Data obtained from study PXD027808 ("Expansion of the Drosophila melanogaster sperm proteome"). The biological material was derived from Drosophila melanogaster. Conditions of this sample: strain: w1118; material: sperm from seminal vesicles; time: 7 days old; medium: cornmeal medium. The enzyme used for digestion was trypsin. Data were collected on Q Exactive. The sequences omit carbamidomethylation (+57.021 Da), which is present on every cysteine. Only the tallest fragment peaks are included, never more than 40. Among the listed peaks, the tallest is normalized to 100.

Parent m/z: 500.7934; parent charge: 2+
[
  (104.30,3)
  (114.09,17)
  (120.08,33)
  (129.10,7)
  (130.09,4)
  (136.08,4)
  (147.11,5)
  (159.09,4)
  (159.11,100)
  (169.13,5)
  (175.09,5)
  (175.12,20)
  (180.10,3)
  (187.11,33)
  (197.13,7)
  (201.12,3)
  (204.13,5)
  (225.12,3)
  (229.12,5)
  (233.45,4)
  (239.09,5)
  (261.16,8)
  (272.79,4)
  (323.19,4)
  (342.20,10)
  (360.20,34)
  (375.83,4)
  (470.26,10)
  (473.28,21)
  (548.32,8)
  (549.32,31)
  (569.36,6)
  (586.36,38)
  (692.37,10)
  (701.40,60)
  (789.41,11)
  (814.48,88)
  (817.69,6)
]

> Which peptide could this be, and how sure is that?
- SVLDLLGQR, 0.99

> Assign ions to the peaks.
159.11 a2
814.48 y7
701.40 y6
586.36 y5
360.20 y3
187.11 b2
473.28 y4
175.12 y1
342.20 int. LDL
229.12 int. LD
201.12 int. LD-CO

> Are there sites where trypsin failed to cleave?
Missed cleavages: none.